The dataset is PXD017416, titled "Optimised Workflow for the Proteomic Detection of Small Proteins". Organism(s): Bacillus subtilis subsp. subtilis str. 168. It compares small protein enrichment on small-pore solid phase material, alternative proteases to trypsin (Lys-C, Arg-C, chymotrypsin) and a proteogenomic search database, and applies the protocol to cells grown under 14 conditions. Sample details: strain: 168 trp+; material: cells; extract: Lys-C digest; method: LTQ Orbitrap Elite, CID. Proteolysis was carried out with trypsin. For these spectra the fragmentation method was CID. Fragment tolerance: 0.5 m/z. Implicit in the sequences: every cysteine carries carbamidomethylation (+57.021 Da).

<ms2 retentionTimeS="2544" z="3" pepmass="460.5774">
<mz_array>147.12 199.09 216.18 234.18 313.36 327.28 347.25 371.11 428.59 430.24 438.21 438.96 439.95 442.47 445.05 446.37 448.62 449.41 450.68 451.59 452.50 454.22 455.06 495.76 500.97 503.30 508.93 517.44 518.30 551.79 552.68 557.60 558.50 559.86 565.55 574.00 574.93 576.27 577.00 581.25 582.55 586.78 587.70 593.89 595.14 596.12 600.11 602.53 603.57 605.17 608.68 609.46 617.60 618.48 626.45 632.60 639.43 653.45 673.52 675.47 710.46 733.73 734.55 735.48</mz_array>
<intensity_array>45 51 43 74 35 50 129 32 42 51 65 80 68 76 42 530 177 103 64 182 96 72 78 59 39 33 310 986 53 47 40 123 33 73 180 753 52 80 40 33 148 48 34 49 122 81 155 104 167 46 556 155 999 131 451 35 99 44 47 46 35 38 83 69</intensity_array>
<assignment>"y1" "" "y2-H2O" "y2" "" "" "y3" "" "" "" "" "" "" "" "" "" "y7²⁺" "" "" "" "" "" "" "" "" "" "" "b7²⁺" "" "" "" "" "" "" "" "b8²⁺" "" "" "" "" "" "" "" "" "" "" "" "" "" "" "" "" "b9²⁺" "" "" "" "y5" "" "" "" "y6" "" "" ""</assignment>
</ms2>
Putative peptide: (carb)-RRQWAYELSK
Confidence: 0.70
Also possible: -
Neutral mass: 1378.710 Da